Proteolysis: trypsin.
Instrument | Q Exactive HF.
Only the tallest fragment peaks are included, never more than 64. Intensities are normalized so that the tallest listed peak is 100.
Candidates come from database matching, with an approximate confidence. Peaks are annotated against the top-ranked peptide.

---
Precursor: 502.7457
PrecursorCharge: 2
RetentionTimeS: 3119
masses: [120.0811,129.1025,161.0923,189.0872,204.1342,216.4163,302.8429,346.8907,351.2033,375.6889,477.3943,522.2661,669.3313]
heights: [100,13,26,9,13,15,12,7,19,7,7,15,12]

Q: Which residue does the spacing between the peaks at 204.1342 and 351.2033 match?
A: Spacing 147.0691 -> phenylalanine (F), residue mass 147.0684.

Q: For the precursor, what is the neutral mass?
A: Mass (neutral) 1003.477 Da, computed as (m/z − 1.00728) × 2.

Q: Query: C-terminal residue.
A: Lysine (K).

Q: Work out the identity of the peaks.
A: {"204.13": "y2", "351.20": "y3", "522.27": "y5", "669.33": "y6", "189.09": "b2", "129.10": "y1-18", "161.09": "a2", "120.08": "immonium F"}

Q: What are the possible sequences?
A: TSFFGNFGK
Est. probability: 0.99

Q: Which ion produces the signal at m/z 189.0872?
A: The signal at m/z 189.0872 is annotated b2: the first 2 residues (TS), charge 1+.

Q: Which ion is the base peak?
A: mz=120.0811; ion=immonium F; description=the immonium ion of phenylalanine

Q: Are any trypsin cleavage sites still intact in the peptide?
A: No site was missed.